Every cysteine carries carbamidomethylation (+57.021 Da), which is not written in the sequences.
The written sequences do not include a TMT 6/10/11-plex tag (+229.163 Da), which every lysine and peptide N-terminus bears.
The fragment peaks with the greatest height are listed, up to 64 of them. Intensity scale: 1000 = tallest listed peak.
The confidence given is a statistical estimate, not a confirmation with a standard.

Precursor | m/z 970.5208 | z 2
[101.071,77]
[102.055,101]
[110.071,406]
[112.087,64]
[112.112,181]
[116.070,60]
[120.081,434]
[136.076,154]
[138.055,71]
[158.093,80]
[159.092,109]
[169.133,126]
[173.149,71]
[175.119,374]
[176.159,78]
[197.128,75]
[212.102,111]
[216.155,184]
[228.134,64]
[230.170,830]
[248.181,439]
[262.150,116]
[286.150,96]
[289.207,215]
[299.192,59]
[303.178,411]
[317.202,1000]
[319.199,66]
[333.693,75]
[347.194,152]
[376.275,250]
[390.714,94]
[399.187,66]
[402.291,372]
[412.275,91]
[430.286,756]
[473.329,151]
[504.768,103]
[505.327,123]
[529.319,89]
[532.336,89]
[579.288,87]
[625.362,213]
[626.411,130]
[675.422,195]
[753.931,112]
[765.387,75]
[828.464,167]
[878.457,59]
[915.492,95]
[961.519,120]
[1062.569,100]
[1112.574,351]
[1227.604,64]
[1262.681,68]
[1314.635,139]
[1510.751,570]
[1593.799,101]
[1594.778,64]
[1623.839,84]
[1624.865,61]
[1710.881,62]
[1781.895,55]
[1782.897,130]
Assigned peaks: 175.119 is y1 | 303.178 is y2 | 579.288 is y4 | 765.387 is y6 | 1112.574 is y9 | 1227.604 is y10 | 1314.635 is y11 | 1510.751 is y13 | 1623.839 is y14 | 317.202 is b1 | 430.286 is b2 | 626.411 is b4 | 828.464 is b6 | 915.492 is b7 | 1062.569 is b8 | 1262.681 is b10 | 158.093 is y1-17 | 286.150 is y2-17 | 412.275 is b2-18 | 289.207 is a1 | 402.291 is a2 | 961.519 is prec-18^2 | 169.133 is internal-PV-28 | 197.128 is internal-PV | 399.187 is internal-PVSD | 101.071 is Imm-Q | 102.055 is Imm-E | 112.087 is Imm-R-17 | 120.081 is Imm-F | 230.170 is intact tag
Proposed sequence: SLPVSDSFLSVFEQR 0.99
PTMs: only the fixed ones; Chemical formula: C85[13C]4H139N20[15N]O27; Monoisotopic mass: 1939.0254 Da; Precursor mass error: +0.9 ppm; Matched intensity: 62%; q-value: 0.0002; From protein: Complement component C8 gamma chain (C8G, A0A3Q1MRQ2); Protein positions: 304-318; Organism: Bos taurus; Precursor neutral mass: 1939.027 Da; Residues the ladder does not order: P3-V4, F12-E13

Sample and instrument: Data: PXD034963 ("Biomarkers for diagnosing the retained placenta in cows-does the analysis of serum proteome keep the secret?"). Source organism: Bos taurus. The study asked whether the serum proteome of dairy cows reveals biomarkers of retained placenta. Serum collected 12-24 h after calving from 9 cows with retained placenta and 6 with physiologic puerperium was compared by TMT-labelled LC-MS/MS, with each run holding five samples plus a pooled internal standard. Sample details: material: serum; time: 12-24 h after calving; mixed groups: retained placenta and physiologic puerperium samples plus pooled internal standard. Proteolytic enzyme: trypsin. For these measurements the instrument was Q Exactive.